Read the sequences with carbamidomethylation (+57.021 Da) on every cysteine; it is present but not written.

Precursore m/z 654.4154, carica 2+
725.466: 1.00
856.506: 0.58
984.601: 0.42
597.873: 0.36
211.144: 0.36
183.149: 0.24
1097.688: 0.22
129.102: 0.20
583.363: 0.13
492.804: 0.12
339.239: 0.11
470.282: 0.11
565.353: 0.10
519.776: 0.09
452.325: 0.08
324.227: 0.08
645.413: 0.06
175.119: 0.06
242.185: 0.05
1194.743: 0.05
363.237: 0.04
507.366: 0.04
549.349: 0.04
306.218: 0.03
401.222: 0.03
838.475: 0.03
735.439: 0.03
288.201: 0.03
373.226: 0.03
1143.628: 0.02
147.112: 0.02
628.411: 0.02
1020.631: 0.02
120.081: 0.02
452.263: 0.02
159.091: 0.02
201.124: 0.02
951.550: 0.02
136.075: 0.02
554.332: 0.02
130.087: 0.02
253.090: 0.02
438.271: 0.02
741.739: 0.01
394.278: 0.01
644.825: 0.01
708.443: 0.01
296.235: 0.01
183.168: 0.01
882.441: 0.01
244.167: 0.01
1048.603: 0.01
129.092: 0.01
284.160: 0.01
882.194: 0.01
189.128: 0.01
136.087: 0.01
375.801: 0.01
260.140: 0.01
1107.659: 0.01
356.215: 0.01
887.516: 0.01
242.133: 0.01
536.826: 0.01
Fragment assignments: 175.119 y1, 183.149 a2, 211.144 b2, 242.185 int. IK, 260.140 int. KM, 288.201 y2, 296.235 a3, 306.218 b3-18, 324.227 b3, 339.239 int. PIK, 363.237 y6(2+), 373.226 int. IKM, 438.271 int. PQLV, 452.325 b4, 470.282 int. PIKM, 492.804 y8(2+), 549.349 y9(2+), 565.353 b5-18, 583.363 b5, 597.873 y10(2+), 628.411 y5, 645.413 p-18(2+), 708.443 y6-17, 725.466 y6, 856.506 y7, 984.601 y8, 1020.631 b9, 1097.688 y9, 1194.743 y10
Peptide candidates:
- LPIKMPQLVLR	99%
PTMs: none | Chemical formula: C61H110N16O13S | Calculated monoisotopic mass: 1306.8159 Da | Mass error: +0.3 ppm | Intensity explained: 84% | Bonds covered: 8 of 10 | Residues whose order the peaks leave open: Q7-V9

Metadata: Recorded for this sample: run type: standard. The fragmentation method was HCD. The peptides are synthetic standards.